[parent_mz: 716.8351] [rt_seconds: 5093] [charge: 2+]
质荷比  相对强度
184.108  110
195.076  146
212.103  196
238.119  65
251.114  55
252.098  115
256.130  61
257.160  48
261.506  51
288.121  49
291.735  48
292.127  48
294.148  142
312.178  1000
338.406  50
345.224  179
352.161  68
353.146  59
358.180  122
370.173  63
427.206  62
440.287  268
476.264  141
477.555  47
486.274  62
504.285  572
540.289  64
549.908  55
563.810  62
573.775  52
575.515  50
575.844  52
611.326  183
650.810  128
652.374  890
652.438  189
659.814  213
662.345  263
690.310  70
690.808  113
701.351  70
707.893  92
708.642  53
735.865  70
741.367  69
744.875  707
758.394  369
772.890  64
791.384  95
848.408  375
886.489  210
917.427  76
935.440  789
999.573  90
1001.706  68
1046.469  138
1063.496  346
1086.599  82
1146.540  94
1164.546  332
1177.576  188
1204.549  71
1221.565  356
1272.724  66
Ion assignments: 345.224 [y3], 476.264 [y4], 662.345 [y5], 791.384 [y6], 848.408 [y7], 935.440 [y8], 1063.496 [y9], 1164.546 [y10], 1221.565 [y11], 659.814 [y12(2+)], 212.103 [b2], 370.173 [b4], 257.160 [y2-NH3], 917.427 [y8-H2O], 1046.469 [y9-NH3], 1146.540 [y10-H2O], 573.775 [y10-H2O(2+)], 1204.549 [y11-NH3], 650.810 [y12-H2O(2+)], 195.076 [b2-NH3], 251.114 [b3-H2O], 252.098 [b3-NH3], 352.161 [b4-H2O], 353.146 [b4-NH3], 184.108 [a2], 238.119 [internal-PGT-H2O], 256.130 [internal-PGT]
ID: NPGTQSGEWMAVR 0.99
Mods: none | Chemical formula: C60H93N19O20S | Calculated mass: 1431.6565 Da | Error: -0.6 ppm | Explained intensity: 42% | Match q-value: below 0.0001 | Protein: 4-hydroxy-3-methylbut-2-enyl diphosphate reductase (ispH, Q8KFN9) | Residues: 193-205 | Taxon: Chlorobaculum tepidum | Order taken from the database: A11-R13

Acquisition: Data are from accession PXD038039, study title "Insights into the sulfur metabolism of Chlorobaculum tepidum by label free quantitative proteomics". organism=Chlorobaculum tepidum TLS. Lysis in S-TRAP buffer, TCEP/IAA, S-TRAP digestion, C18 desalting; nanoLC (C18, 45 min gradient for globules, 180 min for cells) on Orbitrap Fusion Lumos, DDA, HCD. The peptides result from digestion with trypsin. Fragmentation = HCD.